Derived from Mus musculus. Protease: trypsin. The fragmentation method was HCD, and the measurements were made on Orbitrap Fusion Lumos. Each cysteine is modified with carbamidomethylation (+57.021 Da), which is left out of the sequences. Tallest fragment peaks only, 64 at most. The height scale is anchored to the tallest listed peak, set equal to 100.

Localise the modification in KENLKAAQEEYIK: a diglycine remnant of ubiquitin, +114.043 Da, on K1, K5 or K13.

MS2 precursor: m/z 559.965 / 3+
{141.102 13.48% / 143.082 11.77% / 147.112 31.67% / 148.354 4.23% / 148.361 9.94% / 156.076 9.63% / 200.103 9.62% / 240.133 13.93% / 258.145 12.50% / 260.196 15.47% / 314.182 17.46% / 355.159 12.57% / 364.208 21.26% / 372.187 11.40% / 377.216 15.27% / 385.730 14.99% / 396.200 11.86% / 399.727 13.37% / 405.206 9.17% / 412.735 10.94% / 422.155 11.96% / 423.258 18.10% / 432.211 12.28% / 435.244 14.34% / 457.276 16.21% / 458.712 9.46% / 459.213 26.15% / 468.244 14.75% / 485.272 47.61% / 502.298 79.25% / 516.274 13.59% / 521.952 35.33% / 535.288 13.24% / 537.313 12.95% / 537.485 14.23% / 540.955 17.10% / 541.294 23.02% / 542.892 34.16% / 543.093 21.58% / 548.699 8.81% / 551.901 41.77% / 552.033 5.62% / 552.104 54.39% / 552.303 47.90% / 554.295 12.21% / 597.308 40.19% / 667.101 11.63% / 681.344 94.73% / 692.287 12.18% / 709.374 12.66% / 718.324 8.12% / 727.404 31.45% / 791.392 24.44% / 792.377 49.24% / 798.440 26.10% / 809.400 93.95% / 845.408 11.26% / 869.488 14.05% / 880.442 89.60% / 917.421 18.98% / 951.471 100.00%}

The fragment evidence, b2 at 258.145, b4 at 485.272 and y9^2 at 597.308, agrees with K5 but not with K1. Localization to K5 is in line with y5 at 681.344, y6 at 809.400 and y8 at 951.471; localization to K13 is not. The peptide is KENLK(gg)AAQEEYIK; the site is K5.

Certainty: confident
Peak annotations:
- 143.082: internal AA
- 147.112: y1
- 200.103: internal AQ
- 240.133: b2-H2O
- 258.145: b2
- 260.196: y2
- 314.182: internal K(gg)A
- 355.159: b3-NH3
- 364.208: b5^2
- 372.187: b3
- 396.200: y6-H2O^2
- 399.727: b6^2
- 405.206: y6^2
- 422.155: internal EEY
- 423.258: y3
- 432.211: y7-NH3^2
- 435.244: b7^2
- 457.276: a4
- 468.244: b4-NH3
- 485.272: b4
- 552.303: y4
- 554.295: precursor-NH3^3
- 597.308: y9^2
- 681.344: y5
- 727.404: b5
- 791.392: y6-H2O
- 792.377: y6-NH3
- 798.440: b6
- 809.400: y6
- 869.488: b7
- 880.442: y7
- 951.471: y8